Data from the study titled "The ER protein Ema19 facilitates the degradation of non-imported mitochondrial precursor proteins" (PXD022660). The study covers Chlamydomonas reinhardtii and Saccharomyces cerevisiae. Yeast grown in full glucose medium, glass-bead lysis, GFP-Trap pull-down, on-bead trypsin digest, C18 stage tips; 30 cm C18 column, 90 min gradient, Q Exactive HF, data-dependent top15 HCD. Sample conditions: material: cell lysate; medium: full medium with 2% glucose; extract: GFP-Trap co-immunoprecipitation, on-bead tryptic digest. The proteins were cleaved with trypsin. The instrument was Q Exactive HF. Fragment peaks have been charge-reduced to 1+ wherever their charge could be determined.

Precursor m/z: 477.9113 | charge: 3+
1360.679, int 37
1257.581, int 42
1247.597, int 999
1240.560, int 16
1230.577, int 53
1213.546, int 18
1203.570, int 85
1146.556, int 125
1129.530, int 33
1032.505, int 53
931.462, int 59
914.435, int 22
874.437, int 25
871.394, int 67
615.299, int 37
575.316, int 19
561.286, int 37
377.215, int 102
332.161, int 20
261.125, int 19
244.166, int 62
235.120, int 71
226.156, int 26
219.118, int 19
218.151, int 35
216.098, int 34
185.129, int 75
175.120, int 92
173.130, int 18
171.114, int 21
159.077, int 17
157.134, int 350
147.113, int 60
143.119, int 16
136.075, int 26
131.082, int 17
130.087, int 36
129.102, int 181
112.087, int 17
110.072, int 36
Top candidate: AITNTGPREDTTR
Posterior probability: 0.99
Theoretical neutral mass: 1430.7114 Da
Error: +0.5 ppm
Share of listed intensity explained: 70%
Backbone bonds with an ion: 8 of 12
From protein: Small ribosomal subunit protein uS7 (RPS5, P26783)
Position in protein: 136-148
Species: Saccharomyces cerevisiae
Termini: one end was not made by the enzyme
Order not fixed by the main ion series: P7-D10
Annotation: 1247.597 y11, 157.134 a2, 1146.556 y10, 377.215 y3, 175.120 y1, 185.129 b2, 931.462 y8, 1230.577 y11-NH3, 1032.505 y9, 1360.679 y12, 615.299 y11-H2O^2+, 216.098 TN internal, 1129.530 y10-NH3, 874.437 y7, 914.435 y8-NH3, 131.082 TG-CO internal, 112.087 imm(R-NH3), 159.077 TG internal